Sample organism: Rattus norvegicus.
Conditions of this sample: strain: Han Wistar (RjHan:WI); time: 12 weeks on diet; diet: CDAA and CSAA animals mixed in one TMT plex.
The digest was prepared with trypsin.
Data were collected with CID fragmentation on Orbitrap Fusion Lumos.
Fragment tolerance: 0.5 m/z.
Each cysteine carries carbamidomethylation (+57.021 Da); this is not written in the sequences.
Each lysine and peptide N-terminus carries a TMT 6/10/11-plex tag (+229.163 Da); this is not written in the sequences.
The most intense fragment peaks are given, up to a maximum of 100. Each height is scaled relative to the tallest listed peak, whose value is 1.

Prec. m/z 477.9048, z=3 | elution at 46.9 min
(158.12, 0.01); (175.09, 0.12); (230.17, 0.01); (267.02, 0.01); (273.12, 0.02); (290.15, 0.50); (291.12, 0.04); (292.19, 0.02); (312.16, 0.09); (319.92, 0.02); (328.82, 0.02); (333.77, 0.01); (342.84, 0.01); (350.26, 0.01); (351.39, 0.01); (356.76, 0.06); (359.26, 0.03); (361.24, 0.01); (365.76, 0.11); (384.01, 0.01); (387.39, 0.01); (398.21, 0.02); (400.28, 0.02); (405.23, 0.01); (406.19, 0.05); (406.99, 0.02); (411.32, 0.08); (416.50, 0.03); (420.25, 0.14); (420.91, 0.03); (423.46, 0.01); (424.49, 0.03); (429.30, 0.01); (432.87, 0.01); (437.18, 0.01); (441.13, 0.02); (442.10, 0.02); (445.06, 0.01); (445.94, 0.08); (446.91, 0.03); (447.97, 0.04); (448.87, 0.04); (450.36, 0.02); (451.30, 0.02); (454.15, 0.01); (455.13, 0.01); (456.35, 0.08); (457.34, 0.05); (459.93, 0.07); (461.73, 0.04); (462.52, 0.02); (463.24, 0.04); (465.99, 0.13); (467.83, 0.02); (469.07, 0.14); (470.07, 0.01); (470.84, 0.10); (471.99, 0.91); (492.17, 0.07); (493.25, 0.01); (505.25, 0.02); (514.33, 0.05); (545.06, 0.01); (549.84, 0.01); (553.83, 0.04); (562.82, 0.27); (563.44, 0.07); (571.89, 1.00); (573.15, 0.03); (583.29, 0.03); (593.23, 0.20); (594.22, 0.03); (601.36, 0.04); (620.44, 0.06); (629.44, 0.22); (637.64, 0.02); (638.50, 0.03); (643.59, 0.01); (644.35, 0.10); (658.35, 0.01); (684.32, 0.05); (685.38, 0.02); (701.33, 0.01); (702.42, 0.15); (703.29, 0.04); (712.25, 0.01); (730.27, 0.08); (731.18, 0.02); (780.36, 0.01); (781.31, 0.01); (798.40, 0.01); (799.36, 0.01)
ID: GLNSTHTSDDR, 99%
PTMs: only the fixed ones
Intensity explained: 67%
Backbone bonds with an ion: 7 of 10
Order not shown by the fragments: G1-N3, S8-D9
Matched peaks: 571.89 [b9 2+] | 471.99 [prec-H2O 3+] | 290.15 [y2] | 562.82 [b9-H2O 2+] | 629.44 [b10 2+] | 593.23 [y5] | 702.42 [b5] | 420.25 [b6 2+] | 175.09 [y1] | 365.76 [y6 2+] | 470.84 [b7 2+] | 411.32 [b6-H2O 2+] | 730.27 [y6] | 492.17 [y4] | 514.33 [b3] | 684.32 [b5-H2O] | 703.29 [b5 M+1] | 601.36 [b4] | 594.22 [y5 M+1] | 583.29 [b4-H2O] | 685.38 [b5-H2O M+1] | 731.18 [y6 M+1] | 493.25 [y4 M+1]